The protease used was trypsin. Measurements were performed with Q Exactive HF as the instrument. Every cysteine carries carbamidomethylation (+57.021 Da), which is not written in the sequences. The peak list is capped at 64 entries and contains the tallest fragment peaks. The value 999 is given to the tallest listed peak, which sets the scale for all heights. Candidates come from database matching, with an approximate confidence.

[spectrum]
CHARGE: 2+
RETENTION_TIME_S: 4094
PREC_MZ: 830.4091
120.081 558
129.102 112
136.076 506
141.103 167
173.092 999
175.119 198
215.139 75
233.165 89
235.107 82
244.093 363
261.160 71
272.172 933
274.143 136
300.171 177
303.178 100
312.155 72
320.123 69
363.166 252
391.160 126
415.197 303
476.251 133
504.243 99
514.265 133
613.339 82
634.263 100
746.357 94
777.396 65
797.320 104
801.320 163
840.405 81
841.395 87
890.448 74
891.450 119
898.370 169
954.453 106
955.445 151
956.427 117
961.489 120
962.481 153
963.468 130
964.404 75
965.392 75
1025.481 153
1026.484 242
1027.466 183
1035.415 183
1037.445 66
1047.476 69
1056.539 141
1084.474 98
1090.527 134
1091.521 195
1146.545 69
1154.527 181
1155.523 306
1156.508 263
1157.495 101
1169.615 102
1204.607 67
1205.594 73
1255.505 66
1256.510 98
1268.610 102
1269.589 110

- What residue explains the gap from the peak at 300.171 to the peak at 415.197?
  Measured gap 115.026 versus residue mass 115.027: a match to aspartate (D).

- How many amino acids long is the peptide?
  It contains 15 residues.

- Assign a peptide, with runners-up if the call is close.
  1. IWDVVEKADIGCTPG | very high, 99%

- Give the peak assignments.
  {"173.092": "y_2", "274.143": "y_3", "1047.476": "y_10", "1146.545": "y_11", "300.171": "b_2", "415.197": "b_3", "514.265": "b_4", "613.339": "b_5", "1056.539": "b_9", "1169.615": "b_10", "272.172": "a_2"}

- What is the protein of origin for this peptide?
  Complement C3 (C3, P01024), residues 616 to 630 (not unique: other genes encoding it, 1).

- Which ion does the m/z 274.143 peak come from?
  m/z 274.143 is due to y_3, that is, the last 3 residues (TPG), charge 1+.